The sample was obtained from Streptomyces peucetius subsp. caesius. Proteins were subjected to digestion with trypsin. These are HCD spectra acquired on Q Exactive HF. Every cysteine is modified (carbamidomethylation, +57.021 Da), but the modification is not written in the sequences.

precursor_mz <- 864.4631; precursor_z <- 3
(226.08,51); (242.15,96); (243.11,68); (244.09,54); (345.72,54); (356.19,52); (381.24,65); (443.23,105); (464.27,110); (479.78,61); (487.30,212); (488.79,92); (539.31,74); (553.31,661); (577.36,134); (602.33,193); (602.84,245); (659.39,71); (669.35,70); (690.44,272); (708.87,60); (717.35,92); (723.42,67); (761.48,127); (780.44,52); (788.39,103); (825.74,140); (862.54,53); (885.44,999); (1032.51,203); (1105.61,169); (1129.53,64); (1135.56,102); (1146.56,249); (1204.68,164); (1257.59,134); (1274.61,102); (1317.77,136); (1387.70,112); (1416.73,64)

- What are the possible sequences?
  RVAHLIATNEVLQNFPADDLQAR
Match confidence: 99%

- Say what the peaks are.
  226.08 is int. NE-H2O | 242.15 is int. LQ | 243.11 is int. QN | 244.09 is int. NE | 345.72 is b6^2 | 356.19 is int. LQN | 381.24 is b7^2 | 443.23 is y8^2 | 464.27 is b4 | 479.78 is b9-H2O^2 | 487.30 is y4 | 488.79 is b9^2 | 553.31 is b10^2 | 577.36 is b5 | 602.33 is y5 | 602.84 is b11^2 | 659.39 is b12^2 | 690.44 is b6 | 717.35 is y6 | 723.42 is b13^2 | 761.48 is b7 | 780.44 is b14^2 | 788.39 is y7 | 862.54 is b8 | 885.44 is y8 | 1032.51 is y9 | 1105.61 is b10 | 1129.53 is y10-NH3 | 1146.56 is y10 | 1204.68 is b11 | 1257.59 is y11-NH3 | 1274.61 is y11 | 1317.77 is b12 | 1387.70 is y12

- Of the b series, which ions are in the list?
  b4, b5, b6, b7, b8, b9, b10, b11, b12, b13 and b14.

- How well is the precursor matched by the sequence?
  By calculation the m/z is 864.4611, which means an error of +2.3 ppm.